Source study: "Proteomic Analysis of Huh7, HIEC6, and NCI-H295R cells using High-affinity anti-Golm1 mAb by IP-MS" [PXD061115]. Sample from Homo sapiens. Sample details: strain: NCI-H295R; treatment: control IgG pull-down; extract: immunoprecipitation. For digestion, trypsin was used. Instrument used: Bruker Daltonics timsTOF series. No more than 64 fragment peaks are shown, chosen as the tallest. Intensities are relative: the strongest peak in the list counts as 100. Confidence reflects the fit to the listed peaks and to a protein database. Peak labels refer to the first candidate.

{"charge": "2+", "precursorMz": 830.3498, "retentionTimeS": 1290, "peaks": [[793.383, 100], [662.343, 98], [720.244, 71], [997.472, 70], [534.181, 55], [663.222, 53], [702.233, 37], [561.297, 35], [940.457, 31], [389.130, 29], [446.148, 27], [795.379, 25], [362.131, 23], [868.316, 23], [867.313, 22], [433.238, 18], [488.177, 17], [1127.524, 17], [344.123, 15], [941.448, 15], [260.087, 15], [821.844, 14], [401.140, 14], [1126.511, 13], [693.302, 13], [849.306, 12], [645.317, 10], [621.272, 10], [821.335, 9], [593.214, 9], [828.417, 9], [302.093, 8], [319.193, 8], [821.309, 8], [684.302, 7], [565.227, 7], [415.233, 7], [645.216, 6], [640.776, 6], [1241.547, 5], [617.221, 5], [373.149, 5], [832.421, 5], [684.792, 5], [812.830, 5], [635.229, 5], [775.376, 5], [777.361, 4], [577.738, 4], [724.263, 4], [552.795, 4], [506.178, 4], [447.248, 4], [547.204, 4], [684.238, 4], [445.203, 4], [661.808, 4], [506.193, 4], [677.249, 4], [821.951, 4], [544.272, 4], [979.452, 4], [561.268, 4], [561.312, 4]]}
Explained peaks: int. SGD (260.087) | y3 (319.193) | b3-H2O (344.123) | b3 (362.131) | int. SGDE (389.130) | b4-H2O (401.140) | y4-H2O (415.233) | y4 (433.238) | int. TQNT (445.203) | b5 (534.181) | y5-NH3 (544.272) | y5 (561.297) | y11++ (621.272) | a6 (635.229) | y12-H2O++ (640.776) | b6-H2O (645.216) | y6-NH3 (645.317) | y6 (662.343) | b6 (663.222) | y13-H2O++ (684.302) | y13-NH3++ (684.792) | y13++ (693.302) | b7-H2O (702.233) | b7 (720.244) | y7-H2O (775.376) | y7 (793.383) | p-H2O++ (821.335) | p-NH3++ (821.844) | b8-H2O (849.306) | b8 (867.313) | b8 isotope (868.316) | y8 (940.457) | y9-H2O (979.452) | y9 (997.472) | y10 (1126.511) | y11 (1241.547)
Best hit: [Gln->pyro-Glu]-QYSGDEGFMTQNTAK
Certainty: 0.99
Calculated monoisotopic mass: 1658.6883 Da; Error: -1.9 ppm; Explained intensity: 80%; Bond coverage: 11 of 14; Protein's organism: Homo sapiens; Observed mass: 1658.685 Da; Residues the ladder does not order: Q1-Y2, T13-K15